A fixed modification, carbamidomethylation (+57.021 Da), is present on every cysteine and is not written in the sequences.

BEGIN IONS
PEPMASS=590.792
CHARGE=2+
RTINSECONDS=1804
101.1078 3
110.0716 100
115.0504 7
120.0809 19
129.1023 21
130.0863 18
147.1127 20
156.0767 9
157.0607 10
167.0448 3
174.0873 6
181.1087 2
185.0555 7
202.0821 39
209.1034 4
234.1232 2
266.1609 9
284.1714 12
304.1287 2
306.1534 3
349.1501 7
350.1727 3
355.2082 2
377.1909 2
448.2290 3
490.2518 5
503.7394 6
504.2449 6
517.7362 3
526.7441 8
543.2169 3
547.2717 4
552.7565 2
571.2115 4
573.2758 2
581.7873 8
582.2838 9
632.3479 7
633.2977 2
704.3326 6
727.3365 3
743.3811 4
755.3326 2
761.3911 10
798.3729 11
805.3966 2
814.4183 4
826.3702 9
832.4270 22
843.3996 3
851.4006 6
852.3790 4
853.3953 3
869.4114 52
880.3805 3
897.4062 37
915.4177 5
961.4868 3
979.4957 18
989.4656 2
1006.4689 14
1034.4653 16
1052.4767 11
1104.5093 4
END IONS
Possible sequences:
- SNFAEALAAHK with a sodium ion in place of a proton (+21.982 Da) (unlocalised) | good
Precursor neutral mass: 1179.569 Da
Peak labels: 147.1127 (y1 +K); 284.1714 (y2 +H); 355.2082 (y3 +A); 761.3911 (y7); 832.4270 (y8 +A); 979.4957 (y9 +F); 490.2518 (y9++); 547.2717 (y10++ +N); 202.0821 (b2 +SN); 349.1501 (b3 +F); 571.2115 (b5 +AE[Cation:Na]); 755.3326 (b7 +AL); 826.3702 (b8 +A); 897.4062 (b9 +A); 1034.4653 (b10 +H); 517.7362 (b10++); 129.1023 (y1-H2O); 130.0863 (y1-NH3); 266.1609 (y2-H2O); 743.3811 (y7-H2O); 814.4183 (y8-H2O); 961.4868 (y9-H2O); 185.0555 (b2-NH3); 880.3805 (b9-NH3); 174.0873 (a2); 543.2169 (a5); 727.3365 (a7); 798.3729 (a8); 869.4114 (a9); 1006.4689 (a10); 581.7873 (p-H2O++); 181.1087 (int. AH-CO); 209.1034 (int. AH); 101.1078 (immonium K); 110.0716 (immonium H); 120.0809 (immonium F); 582.2838 (p-H2O++ M+1)

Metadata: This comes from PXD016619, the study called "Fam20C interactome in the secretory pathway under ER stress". The sample under study is from Homo sapiens. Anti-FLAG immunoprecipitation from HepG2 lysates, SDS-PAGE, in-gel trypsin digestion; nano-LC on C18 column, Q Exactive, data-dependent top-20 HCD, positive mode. Sample conditions: strain: HepG2; material: cells; genotype: FLAG-tagged Fam20C overexpression; extract: anti-FLAG immunoprecipitation, in-gel digest. The digest was prepared with trypsin. Fragmentation by HCD; spectra measured on Q Exactive.